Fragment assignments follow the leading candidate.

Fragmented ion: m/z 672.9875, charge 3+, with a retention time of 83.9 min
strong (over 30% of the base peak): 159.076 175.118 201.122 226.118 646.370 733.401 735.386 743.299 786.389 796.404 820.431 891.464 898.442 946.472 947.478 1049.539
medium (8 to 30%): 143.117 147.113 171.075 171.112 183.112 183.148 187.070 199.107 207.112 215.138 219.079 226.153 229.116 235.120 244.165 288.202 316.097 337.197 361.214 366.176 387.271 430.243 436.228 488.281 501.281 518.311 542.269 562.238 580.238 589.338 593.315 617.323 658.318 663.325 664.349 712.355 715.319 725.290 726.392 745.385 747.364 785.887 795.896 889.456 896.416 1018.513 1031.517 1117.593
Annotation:
mz,ion
820.431,y7
175.118,y1
743.299,b6
891.464,y8
733.401,y6
646.370,y5
1049.539,y10
518.311,y4
580.238,b5
725.290,b6-H2O
171.112,a2
1031.517,y10-H2O
199.107,b2
501.281,y4-NH3
387.271,y3
562.238,b5-H2O
288.202,y2
Call: TPSFM[Oxidation]YPQGTASSQMVLR
Posterior probability: 0.99
Alternative assignments: none
Modified residues: oxidation on M5
Formula: C87H137N23O28S2
Calculated mass: 2015.9445 Da
Error: -1.9 ppm
Explained intensity: 36%
Precursor neutral mass: 2015.941 Da
Order not fixed by the main ion series: T1-P2, S3-M5, P7-Q8, G9-T10

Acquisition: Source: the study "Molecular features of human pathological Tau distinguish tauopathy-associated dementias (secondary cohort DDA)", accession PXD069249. Species sampled: Homo sapiens. The sample: material: brain tissue, Brodmann area 39; extract: sarkosyl-insoluble fraction; clinical group: progressive supranuclear palsy. enzyme=trypsin. Instrument and fragmentation method: Q Exactive HF, HCD.